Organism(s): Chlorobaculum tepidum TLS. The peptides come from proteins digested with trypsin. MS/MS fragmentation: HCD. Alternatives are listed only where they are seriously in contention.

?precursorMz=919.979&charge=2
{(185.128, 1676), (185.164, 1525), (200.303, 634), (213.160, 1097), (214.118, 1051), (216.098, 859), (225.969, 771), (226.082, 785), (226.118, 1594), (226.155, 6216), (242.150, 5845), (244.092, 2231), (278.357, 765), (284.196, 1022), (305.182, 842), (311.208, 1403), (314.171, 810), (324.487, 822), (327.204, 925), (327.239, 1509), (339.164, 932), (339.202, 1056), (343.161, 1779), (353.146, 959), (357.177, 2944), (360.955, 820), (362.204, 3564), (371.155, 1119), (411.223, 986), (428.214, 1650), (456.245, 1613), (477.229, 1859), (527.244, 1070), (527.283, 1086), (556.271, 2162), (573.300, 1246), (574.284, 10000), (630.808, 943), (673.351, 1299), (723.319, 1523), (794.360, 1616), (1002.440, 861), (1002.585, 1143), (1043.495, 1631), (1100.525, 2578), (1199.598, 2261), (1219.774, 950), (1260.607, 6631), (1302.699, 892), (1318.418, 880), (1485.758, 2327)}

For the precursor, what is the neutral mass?
By the relation M = (m/z − 1.00728) × 2, M is 1837.943 Da.

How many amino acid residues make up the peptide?
Residues: 19.

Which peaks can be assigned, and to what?
a2 at 185.16 | b2 at 213.16 | int GTG at 216.10 | int GPA at 226.12 | int LAV at 284.20 | y3 at 305.18 | int ELA at 314.17 | b3 at 327.20 | int NEL-18 at 339.16 | int VNE at 343.16 | int NEL at 357.18 | y4 at 362.20 | int PASD at 371.16 | int NELA at 428.21 | b4 at 456.25 | y5 at 477.23 | y6-18 at 556.27 | y6 at 574.28 | y7 at 673.35 | y11 at 1043.50 | y12 at 1100.53 | y13 at 1199.60

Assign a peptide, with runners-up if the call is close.
1. IVNELAVGPASDVPN[Deamidated]GTGK (confidence 0.98)